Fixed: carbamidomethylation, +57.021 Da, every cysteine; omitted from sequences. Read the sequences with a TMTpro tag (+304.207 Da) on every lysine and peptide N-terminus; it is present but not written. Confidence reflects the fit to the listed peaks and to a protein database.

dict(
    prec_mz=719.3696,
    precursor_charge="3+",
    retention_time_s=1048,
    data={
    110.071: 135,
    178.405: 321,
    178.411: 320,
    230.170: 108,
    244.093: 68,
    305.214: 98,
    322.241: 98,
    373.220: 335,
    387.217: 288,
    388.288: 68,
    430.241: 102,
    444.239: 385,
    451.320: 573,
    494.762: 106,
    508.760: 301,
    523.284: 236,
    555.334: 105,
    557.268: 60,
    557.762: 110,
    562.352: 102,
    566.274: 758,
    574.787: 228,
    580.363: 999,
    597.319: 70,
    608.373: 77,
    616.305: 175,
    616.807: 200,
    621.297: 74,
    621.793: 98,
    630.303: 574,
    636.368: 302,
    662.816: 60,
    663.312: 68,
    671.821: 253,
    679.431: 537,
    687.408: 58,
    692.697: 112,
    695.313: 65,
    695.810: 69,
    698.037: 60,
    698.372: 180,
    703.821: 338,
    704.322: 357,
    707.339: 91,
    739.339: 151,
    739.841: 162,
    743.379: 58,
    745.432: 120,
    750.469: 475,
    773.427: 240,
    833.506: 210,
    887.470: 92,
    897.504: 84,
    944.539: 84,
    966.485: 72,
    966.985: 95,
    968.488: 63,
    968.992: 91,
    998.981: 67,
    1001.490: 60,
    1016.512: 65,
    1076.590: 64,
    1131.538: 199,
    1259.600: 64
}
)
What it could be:
1) W[Dioxidation]LHNEDQM[Oxidation]AVEK, strong
Formula: C81[13C]14H148N20[15N]4O30S
Monoisotopic mass: 2155.0865 Da
Precursor mass error: +0.2 ppm
Source protein: Transaldolase (TALDO1, P37837)
Protein's organism: Homo sapiens
Observed mass: 2155.087 Da
Residues whose order the peaks leave open: none
Peaks accounted for:
y1 451.320
y2 580.363
y3 679.431
y4 750.469
y5 897.504
b1 523.284
b2 636.368
b3 773.427
b3^2+ 387.217
b4 887.470
b4^2+ 444.239
b5 1016.512
b5^2+ 508.760
b6 1131.538
b6^2+ 566.274
b7 1259.600
b7^2+ 630.303
b8^2+ 703.821
b9^2+ 739.339
y2-18 562.352
y5-64 833.506
y7-64 1076.590
b6-18^2+ 557.268
b6-17^2+ 557.762
b7-18^2+ 621.297
b7-17^2+ 621.793
b8-17^2+ 695.313
a2 608.373
a3 745.432
prec-64^3+ 698.037
internal NE 244.093
H immonium 110.071
cleaved tag 305.214
b8-17^2+ isotope 695.810
b8^2+ isotope 704.322
b9^2+ isotope 739.841

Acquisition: The sample under study is from Homo sapiens. Conditions of this sample: strain: HCT116; material: cell lysate; extract: soluble fraction after 48-58 °C heat gradient; multiplexed treatments: water control, O-acetyl-ADP-ribose, ADP-ribose, nicotinamide, NAD, AMP (1 mM each). Protease for the digest: trypsin. Which instrument and fragmentation? Orbitrap Fusion Lumos and HCD.